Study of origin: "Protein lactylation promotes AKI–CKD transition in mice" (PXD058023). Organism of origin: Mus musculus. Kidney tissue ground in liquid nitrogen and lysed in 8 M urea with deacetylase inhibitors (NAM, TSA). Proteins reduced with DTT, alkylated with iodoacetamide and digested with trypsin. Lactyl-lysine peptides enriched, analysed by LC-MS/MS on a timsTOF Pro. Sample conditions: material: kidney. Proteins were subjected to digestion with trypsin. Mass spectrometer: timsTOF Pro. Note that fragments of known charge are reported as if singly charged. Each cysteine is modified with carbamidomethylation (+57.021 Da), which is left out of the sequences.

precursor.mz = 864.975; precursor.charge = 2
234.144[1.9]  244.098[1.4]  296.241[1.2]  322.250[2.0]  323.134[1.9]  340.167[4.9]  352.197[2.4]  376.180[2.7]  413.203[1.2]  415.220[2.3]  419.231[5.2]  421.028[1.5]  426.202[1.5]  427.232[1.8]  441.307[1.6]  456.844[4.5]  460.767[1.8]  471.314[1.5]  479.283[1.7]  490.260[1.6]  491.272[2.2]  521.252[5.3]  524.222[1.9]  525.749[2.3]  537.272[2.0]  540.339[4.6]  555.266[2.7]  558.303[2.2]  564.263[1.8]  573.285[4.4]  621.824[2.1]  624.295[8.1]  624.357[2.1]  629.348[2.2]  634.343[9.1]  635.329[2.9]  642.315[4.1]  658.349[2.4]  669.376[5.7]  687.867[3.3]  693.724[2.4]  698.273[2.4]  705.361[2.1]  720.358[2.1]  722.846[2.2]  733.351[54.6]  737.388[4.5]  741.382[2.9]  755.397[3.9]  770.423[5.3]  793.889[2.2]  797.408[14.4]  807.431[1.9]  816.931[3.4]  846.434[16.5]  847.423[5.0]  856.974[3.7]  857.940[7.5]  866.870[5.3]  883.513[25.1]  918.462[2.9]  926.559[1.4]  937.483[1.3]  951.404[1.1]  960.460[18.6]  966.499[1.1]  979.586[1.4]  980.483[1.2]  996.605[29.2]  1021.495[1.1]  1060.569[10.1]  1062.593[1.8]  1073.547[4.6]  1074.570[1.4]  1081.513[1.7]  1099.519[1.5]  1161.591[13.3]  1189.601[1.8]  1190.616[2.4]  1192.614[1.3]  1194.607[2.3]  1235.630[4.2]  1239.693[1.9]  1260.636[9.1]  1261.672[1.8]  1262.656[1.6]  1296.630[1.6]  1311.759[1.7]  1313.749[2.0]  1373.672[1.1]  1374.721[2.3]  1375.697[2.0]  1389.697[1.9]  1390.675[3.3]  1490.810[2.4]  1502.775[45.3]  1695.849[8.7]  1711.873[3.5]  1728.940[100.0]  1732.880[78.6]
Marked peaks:
* 322.25 = b3-H2O
* 415.22 = internal-AEK(hib)
* 419.23 = y4
* 490.26 = y5
* 540.34 = b5
* 621.82 = y12-H2O^2+
* 669.38 = b6
* 733.35 = y8
* 846.43 = y9
* 883.51 = b7
* 979.59 = b8-NH3
* 996.61 = b8
* 1060.57 = y10
* 1189.60 = y11
* 1239.69 = b11
* 1260.64 = y12
* 1389.70 = y13
* 1502.78 = y14
* 1728.94 = precursor
Best match: IILEAEK(hib)IDGAASQGK
Chance of being right: 0.90
PTMs: hydroxyisobutyrylation on K7
Molecular formula: C75H129N19O27
Intensity explained: 49%
Cleavages seen: 9 of 15
Protein: GTP-binding protein Rheb (Rheb, Q921J2)
Residues: 163-178
Neutral mass: 1727.935 Da
Order not shown by the fragments: D9-A11, S13-K16